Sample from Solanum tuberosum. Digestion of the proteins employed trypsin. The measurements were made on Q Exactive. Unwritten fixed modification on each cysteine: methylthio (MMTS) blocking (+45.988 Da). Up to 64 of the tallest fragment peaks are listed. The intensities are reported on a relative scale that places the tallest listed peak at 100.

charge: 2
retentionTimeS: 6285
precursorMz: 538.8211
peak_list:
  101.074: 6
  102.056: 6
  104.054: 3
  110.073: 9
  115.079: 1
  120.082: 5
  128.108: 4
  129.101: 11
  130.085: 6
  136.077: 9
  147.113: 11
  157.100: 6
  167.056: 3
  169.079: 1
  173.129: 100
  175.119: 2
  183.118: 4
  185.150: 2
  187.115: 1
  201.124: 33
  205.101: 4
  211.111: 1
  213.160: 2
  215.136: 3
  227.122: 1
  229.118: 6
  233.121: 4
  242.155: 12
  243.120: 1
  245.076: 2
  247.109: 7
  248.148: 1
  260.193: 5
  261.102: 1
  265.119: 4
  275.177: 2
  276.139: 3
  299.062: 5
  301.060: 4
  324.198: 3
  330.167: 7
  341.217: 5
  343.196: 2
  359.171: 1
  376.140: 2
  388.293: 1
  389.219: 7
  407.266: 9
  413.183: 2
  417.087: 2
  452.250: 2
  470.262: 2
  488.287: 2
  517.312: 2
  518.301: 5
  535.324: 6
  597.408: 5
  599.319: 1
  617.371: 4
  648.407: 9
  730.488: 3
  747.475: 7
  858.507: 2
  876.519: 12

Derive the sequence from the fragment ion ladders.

The precursor at m/z 538.8211 with charge 2+ has a neutral mass of 1075.628 Da.

y series, reading in from the C-terminus, initial value water plus a proton (19.018):
y1 147.113: +128.095 = K
y2 260.193: +113.080 = L/I
y3 407.266: +147.073 = F
y4 535.324: +128.058 = Q
y5 648.407: +113.083 = L/I
y6 747.475: +99.068 = V
y7 876.519: +129.044 = E
Last y ion to whole peptide (MH+): 200.12 = a gap, perhaps L/I + S, or T + V

The b-ion series, read from the N-terminus, with a start of 1.007 (one proton):
b2 201.124: +200.117 = a gap, perhaps L/I + S, or T + V
b3 330.167: +129.043 = E

Result: {200.117}EVLQFLK, incomplete where a mass is shown. I and L are not distinguished.

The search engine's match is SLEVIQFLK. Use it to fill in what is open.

200.117 Da is SL, whose residues add up to 200.116.
Total: 1075.628 Da calculated, 1075.628 Da from the precursor.

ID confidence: 0.99
Peak identities: a2+ at 173.129, b2+ at 201.124, y7+ at 876.519, y1+ at 147.113, y1-H2O+ at 129.101, y3+ at 407.266, y5+ at 648.407, internal IQF at 389.219, y6+ at 747.475, b3+ at 330.167, y4+ at 535.324, internal EV at 229.118, immonium E at 102.056, y1-NH3+ at 130.085, internal VIQ at 341.217, immonium F at 120.082, y4-NH3+ at 518.301, y2+ at 260.193, internal EVIQ at 470.262, y7-H2O+ at 858.507, y4-H2O+ at 517.312, internal VIQF at 488.287, internal VI at 213.160